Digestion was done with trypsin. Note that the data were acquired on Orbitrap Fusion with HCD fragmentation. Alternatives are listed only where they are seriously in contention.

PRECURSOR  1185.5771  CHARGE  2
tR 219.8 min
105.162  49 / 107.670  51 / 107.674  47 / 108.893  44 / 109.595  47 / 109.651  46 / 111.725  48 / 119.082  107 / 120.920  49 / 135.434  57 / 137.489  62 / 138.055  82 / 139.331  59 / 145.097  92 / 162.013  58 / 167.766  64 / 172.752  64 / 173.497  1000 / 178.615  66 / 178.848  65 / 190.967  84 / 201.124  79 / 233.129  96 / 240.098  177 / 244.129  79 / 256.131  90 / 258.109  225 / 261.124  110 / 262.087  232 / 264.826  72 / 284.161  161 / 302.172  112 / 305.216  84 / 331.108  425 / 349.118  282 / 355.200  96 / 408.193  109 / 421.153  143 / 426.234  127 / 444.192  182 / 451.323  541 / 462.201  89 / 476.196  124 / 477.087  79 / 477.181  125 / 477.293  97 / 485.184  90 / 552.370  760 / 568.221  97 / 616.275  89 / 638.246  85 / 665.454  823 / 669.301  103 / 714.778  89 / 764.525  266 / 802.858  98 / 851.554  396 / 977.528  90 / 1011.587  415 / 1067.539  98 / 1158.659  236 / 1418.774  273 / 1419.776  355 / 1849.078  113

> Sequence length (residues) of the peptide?
A total of 18 residues.

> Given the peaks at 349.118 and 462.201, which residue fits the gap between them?
A difference of 113.083 is observed; it matches leucine or isoleucine (L/I), residue mass 113.084.

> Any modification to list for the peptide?
Yes, record carbamidomethylation on C2, carbamidomethylation on C9, carbamidomethylation on C13 and a TMTpro tag on K18.

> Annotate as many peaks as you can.
451.323 = y1 +K(+304.21); 552.370 = y2 +T; 665.454 = y3 +L; 764.525 = y4 +V; 851.554 = y5 +S; 1011.587 = y6 +C(+57.02); 1158.659 = y7 +F; 1418.774 = y9 +PY; 262.087 = b2 +TC(+57.02); 349.118 = b3 +S; 462.201 = b4 +L; 331.108 = b3-H2O; 444.192 = b4-H2O; 616.275 = b6-H2O; 201.124 = internal SL; 233.129 = internal PY-CO; 244.129 = internal TAA; 261.124 = internal PY; 284.161 = internal SLT-H2O; 302.172 = internal SLT; 408.193 = internal PYF; 421.153 = internal C(+57.02)PY; 568.221 = internal C(+57.02)PYF; 305.216 = tag ion; 1419.776 = y9 M+1

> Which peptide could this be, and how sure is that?
TC(+57.02)SLTAASC(+57.02)PYFC(+57.02)SVLTK(+304.21)
Assignment confidence: almost certain, 99%

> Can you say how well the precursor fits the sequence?
With a calculated m/z of 1185.5768, the error comes to +0.3 ppm.

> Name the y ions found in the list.
y1, y2, y3, y4, y5, y6, y7 and y9.